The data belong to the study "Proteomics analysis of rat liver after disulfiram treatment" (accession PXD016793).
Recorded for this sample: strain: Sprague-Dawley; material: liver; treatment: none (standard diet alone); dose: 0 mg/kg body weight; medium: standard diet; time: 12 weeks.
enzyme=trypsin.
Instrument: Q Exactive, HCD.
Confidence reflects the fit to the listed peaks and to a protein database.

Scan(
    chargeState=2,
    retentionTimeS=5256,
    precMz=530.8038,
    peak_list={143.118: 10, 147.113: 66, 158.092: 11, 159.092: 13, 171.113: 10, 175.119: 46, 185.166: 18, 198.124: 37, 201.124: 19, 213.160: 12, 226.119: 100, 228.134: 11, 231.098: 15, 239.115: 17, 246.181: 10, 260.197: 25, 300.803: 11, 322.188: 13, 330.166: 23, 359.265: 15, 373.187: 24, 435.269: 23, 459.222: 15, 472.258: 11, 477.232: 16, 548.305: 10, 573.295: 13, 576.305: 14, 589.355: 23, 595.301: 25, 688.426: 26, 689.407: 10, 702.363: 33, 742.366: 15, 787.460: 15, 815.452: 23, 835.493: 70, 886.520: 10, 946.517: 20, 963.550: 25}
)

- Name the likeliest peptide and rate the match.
  PQFVTEVIK
How sure: 99%

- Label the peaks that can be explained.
  b(2) 226.119; y(7) 835.493; y(1) 147.113; a(2) 198.124; y(6) 688.426; y(8) 963.550; y(2) 260.197; b(3) 373.187; y(5) 589.355; internal VTE 330.166; y(8)-NH3 946.517; internal VT 201.124; internal VI-CO 185.166; internal FVTE 477.232; internal TE 231.098; y(3) 359.265; internal VI 213.160; b(4) 472.258

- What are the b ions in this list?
  b2, b3 and b4.

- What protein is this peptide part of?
  Carbamoyl-phosphate synthase [ammonia], mitochondrial (Cps1, P07756), residues 489 to 497.

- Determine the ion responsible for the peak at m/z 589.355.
  The signal at m/z 589.355 is annotated y(5): the last 5 residues (TEVIK), charge 1+.

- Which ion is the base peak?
  The peak at m/z 226.119 is assigned to b(2), which represents the first 2 residues (PQ), charge 1+.